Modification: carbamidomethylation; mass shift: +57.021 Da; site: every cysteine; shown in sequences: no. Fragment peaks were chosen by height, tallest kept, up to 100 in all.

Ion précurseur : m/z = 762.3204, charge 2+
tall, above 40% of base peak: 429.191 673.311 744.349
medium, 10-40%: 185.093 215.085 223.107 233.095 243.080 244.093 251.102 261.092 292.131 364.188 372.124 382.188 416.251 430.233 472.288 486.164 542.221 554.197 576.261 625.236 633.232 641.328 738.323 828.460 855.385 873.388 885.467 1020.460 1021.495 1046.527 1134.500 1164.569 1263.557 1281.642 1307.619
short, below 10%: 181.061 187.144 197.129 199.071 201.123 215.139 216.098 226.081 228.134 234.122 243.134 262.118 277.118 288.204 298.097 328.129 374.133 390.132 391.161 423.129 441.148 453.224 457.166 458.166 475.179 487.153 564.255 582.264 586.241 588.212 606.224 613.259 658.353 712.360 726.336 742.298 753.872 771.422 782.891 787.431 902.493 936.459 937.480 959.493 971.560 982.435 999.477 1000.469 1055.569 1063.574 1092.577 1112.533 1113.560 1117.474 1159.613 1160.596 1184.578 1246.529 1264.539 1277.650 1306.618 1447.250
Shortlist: {"EMENFEAPFHCL": "99%"}
Mods: only the fixed ones | Formula: C67H94N16O21S2 | Calculated monoisotopic mass: 1522.6221 Da | Mass error: +2.7 ppm | Explained intensity: 50% | From protein: Intraflagellar transport protein 27 homolog (IFT27, Q9BW83) | Species: Homo sapiens | Order not shown by the fragments: E1-M2, C11-L12
Peak annotations: 216.098 = internal EN-CO | 226.081 = internal EN-H2O | 233.095 = a(2)+ | 234.122 = internal NF-CO | 243.080 = b(2)-H2O+ | 244.093 = internal EN | 261.092 = b(2)+ | 262.118 = internal NF | 277.118 = internal FE | 292.131 = y(2)+ | 298.097 = internal HC | 372.124 = b(3)-H2O+ | 382.188 = internal PFH | 390.132 = b(3)+ | 391.161 = internal ENF | 429.191 = y(3)+ | 453.224 = internal APFH | 486.164 = b(4)-H2O+ | 487.153 = b(4)-NH3+ | 542.221 = internal PFHC | 576.261 = y(4)+ | 633.232 = b(5)-H2O+ | 673.311 = y(5)+ | 744.349 = y(6)+ | 855.385 = y(7)-H2O+ | 873.388 = y(7)+ | 1020.460 = y(8)+ | 1117.474 = y(9)-NH3+ | 1134.500 = y(9)+ | 1246.529 = y(10)-NH3+ | 1263.557 = y(10)+

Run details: The sample originates from Homo sapiens. Sample conditions: run type: fraction series; material: cell lysate tryptic digest; method: 2D SCX-RP UHPLC-MS/MS, long gradients; fraction: SCX 20 mM salt step. For these spectra the fragmentation method was HCD.